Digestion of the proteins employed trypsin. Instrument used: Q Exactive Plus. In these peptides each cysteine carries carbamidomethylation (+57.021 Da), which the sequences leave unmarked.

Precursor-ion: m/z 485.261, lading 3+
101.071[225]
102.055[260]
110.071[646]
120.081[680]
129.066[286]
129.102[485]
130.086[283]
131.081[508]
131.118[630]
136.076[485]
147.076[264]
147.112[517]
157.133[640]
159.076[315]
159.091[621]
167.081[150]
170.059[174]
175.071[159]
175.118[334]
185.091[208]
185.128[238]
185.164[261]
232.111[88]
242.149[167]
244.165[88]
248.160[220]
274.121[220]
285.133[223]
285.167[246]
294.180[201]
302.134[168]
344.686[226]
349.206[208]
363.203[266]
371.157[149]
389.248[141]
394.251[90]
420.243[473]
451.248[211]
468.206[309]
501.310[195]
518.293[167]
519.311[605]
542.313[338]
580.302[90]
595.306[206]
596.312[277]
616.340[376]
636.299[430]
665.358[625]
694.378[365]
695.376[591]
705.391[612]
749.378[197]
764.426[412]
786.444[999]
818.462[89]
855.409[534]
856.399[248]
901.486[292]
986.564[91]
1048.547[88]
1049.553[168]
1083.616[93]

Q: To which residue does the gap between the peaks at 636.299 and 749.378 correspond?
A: Taking the difference yields 113.079, in agreement with leucine or isoleucine (L/I), residue mass 113.084.

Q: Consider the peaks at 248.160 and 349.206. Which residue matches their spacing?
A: The match is threonine (T): gap 101.046, residue mass 101.048.

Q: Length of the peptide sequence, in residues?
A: It has 14 residues.

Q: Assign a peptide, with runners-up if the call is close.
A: SADPPPAIWVATTK
Match probability: 99%
Competing matches: nothing close

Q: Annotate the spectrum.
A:
mz,ion
147.112,y1 +K
248.160,y2 +T
349.206,y3 +T
420.243,y4 +A
519.311,y5 +V
705.391,y6 +W
986.564,y9 +PAI
1083.616,y10 +P
542.313,y10²⁺
159.076,b2 +SA
371.157,b4 +DP
468.206,b5 +P
636.299,b7 +PA
749.378,b8 +I
129.102,y1-H2O
130.086,y1-NH3
344.686,y6-NH3²⁺
131.081,a2
363.203,internal-PPPA
159.091,Imm-W
Likely interfering peptide: ALGIDNVLR, 2+, precursor 485.79. Ions: y1 175.118, b2 185.128, b3 242.149, y4 501.310, y5 616.340, y7 786.444